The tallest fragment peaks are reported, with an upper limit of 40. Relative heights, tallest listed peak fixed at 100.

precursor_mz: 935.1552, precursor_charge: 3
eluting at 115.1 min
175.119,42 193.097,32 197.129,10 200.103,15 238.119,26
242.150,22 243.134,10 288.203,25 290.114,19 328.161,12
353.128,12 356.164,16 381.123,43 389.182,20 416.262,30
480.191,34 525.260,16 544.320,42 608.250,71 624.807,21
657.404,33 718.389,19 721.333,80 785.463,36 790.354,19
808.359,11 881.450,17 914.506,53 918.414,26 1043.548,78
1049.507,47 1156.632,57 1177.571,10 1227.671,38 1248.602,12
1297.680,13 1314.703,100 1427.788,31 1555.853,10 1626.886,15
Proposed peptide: (cam)-YC(cam)VQLSQIQAQISALEEQLQQIR
Probability correct: 0.80
Assigned peaks: 175.119 is y1+ | 193.097 is a1+ | 200.103 is QA internal | 242.150 is QL internal | 243.134 is LE internal | 288.203 is y2+ | 328.161 is QAQ internal | 353.128 is a2+ | 381.123 is b2+ | 416.262 is y3+ | 480.191 is b3+ | 544.320 is y4+ | 608.250 is b4+ | 657.404 is y5+ | 721.333 is b5+ | 785.463 is y6+ | 790.354 is b6-H2O+ | 808.359 is b6+ | 914.506 is y7+ | 918.414 is b7-H2O+ | 1043.548 is y8+ | 1049.507 is b8+ | 1156.632 is y9+ | 1177.571 is b9+ | 1227.671 is y10+ | 1248.602 is b10+ | 1297.680 is y11-NH3+ | 1314.703 is y11+ | 1427.788 is y12+ | 1555.853 is y13+ | 1626.886 is y14+

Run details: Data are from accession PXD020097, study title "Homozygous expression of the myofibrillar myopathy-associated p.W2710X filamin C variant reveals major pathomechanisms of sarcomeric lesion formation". The biological source of the sample is Mus musculus. Laser microdissection of type I and II soleus fiber sarcoplasm; formic acid lysis, reduction/alkylation, tryptic digestion; ~200 ng peptides on UltiMate 3000 nano LC coupled to Q Exactive, label-free DDA; Mascot search, spectral counting. Experimental condition: material: soleus muscle fiber sarcoplasm, laser-microdissected; extract: tryptic digest. Digestion enzyme: trypsin. MS used: Q Exactive.